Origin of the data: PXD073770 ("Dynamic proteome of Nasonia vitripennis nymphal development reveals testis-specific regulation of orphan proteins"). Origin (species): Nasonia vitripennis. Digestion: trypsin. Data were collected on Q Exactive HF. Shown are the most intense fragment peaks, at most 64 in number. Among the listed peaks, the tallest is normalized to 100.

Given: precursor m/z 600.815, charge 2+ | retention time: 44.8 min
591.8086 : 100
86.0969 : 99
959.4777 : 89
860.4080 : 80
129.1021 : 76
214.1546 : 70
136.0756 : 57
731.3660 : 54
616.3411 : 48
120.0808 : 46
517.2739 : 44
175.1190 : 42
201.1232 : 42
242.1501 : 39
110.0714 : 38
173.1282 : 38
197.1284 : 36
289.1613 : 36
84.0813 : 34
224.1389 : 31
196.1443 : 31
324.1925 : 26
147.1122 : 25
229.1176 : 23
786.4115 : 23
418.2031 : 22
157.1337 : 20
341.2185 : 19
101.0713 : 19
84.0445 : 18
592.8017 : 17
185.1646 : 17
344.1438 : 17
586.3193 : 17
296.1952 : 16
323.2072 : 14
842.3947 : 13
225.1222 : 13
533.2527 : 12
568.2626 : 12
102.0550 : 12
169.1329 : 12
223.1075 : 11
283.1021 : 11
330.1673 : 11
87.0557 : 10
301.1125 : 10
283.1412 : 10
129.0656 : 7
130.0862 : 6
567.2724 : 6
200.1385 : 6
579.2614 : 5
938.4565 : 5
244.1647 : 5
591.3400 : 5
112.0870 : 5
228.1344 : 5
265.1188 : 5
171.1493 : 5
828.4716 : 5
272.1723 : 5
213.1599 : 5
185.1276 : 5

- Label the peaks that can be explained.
  175.1190  y1 +R
289.1613  y2 +N
418.2031  y3 +E
517.2739  y4 +V
616.3411  y5 +V
731.3660  y6 +D
860.4080  y7 +E
959.4777  y8 +V
242.1501  b2 +QL
341.2185  b3 +V
842.3947  y7-H2O
224.1389  b2-H2O
225.1222  b2-NH3
323.2072  b3-H2O
324.1925  b3-NH3
567.2724  b5-H2O
568.2626  b5-NH3
101.0713  a1
214.1546  a2
591.8086  p-H2O^2+
185.1646  internal LV-CO
201.1232  internal VE-CO
213.1599  internal LV
229.1176  internal VE
344.1438  internal VED
84.0445  immonium E-H2O
86.0969  immonium L/I
87.0557  immonium N
102.0550  immonium E
112.0870  immonium R-NH3

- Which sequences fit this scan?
  1. QLVEDVVENR: secure, 99%

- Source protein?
  26S proteasome non-ATPase regulatory subunit 2 (A0A7M7G7S1), residues 31 to 40.

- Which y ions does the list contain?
  y1, y2, y3, y4, y5, y6, y7 and y8.

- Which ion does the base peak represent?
  Assignment for m/z 591.8086: p-H2O^2+, i.e. the whole peptide after loss of water.